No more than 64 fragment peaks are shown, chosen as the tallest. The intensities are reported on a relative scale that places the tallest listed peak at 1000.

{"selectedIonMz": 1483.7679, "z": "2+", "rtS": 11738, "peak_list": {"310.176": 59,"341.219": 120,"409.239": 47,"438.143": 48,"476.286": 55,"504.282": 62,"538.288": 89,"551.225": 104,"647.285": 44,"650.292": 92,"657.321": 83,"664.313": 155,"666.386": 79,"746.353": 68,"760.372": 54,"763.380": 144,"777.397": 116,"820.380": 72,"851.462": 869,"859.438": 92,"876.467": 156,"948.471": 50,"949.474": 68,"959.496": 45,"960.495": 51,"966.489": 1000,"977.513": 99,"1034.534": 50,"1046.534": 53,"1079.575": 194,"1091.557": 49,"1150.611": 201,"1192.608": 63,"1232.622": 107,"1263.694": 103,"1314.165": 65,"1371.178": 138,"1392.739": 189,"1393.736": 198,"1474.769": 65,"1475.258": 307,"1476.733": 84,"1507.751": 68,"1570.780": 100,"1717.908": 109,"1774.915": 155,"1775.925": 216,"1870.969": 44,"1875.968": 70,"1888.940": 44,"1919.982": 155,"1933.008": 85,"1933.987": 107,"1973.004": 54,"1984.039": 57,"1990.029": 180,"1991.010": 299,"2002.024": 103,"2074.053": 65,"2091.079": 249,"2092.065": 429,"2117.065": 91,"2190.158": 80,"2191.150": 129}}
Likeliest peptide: LINYC[Carbamidomethyl]LVTGGTGPLDELAIN[Deamidated]GQKEVYK
Match confidence: 0.99
Modifications: carbamidomethylation on C5 and deamidation on N20
Calculated monoisotopic mass: 2965.5107 Da
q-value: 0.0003
Observed mass: 2965.521 Da
Peak labels: y2 at 310.176, y4 at 538.288, y5 at 666.386, y7 at 851.462, y8 at 966.489, y9 at 1079.575, y10 at 1150.611, y11 at 1263.694, y12 at 1392.739, y15 at 1717.908, y16 at 1774.915, y17 at 1875.968, y18 at 1933.008, y19 at 1990.029, y20 at 2091.079, b3 at 341.219, b4 at 504.282, b5 at 664.313, b6 at 777.397, b7 at 876.467, b8 at 977.513, b9 at 1034.534, b10 at 1091.557, b11 at 1192.608, y8-H2O at 948.471, y19-NH3 at 1973.004, y20-NH3 at 2074.053, b5-NH3 at 647.285, b6-NH3 at 760.372, b8-H2O at 959.496, b8-NH3 at 960.495, a4 at 476.286, precursor-H2O 2+ at 1474.769, precursor-NH3 2+ at 1475.258, int NYC[Carbamidomethyl] at 438.143, int INYC[Carbamidomethyl] at 551.225, y12 isotope at 1393.736, y16 isotope at 1775.925

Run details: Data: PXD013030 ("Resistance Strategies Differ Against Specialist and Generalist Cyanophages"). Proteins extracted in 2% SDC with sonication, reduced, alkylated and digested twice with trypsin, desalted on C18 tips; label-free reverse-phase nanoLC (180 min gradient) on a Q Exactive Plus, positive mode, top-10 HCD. Conditions of this sample: organism: Synechococcus; treatment: cyanophage infection. The digest was prepared with trypsin. Method used for fragmentation: HCD.